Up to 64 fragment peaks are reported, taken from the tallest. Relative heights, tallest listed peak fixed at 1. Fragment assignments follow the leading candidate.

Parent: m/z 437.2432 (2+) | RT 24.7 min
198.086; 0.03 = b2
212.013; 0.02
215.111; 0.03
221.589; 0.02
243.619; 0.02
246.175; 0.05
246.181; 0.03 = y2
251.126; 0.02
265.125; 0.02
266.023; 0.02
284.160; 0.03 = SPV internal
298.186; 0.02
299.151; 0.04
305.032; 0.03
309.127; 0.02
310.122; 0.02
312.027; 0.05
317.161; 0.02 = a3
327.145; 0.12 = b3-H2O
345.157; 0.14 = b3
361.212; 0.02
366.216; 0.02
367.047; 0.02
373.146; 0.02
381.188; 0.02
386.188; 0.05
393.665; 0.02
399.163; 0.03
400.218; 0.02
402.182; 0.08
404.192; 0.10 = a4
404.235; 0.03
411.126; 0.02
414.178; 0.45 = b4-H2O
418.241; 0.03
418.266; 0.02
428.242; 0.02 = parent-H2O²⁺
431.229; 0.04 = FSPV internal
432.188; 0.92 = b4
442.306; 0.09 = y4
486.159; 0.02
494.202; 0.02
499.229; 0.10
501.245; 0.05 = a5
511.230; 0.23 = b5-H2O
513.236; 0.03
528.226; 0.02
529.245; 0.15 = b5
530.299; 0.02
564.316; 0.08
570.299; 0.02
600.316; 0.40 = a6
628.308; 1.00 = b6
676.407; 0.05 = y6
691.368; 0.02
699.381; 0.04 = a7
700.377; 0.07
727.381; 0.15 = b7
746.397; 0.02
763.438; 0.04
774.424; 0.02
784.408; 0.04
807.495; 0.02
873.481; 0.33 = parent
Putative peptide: QS(-18.01)FSPVVK
Conf.: possible, 40%
Observed mass: 872.472 Da

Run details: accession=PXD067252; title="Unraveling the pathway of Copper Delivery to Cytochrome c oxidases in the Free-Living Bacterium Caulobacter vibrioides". Origin (species): Caulobacter vibrioides NA1000. The digesting enzyme was trypsin. The measurements were made on timsTOF Pro.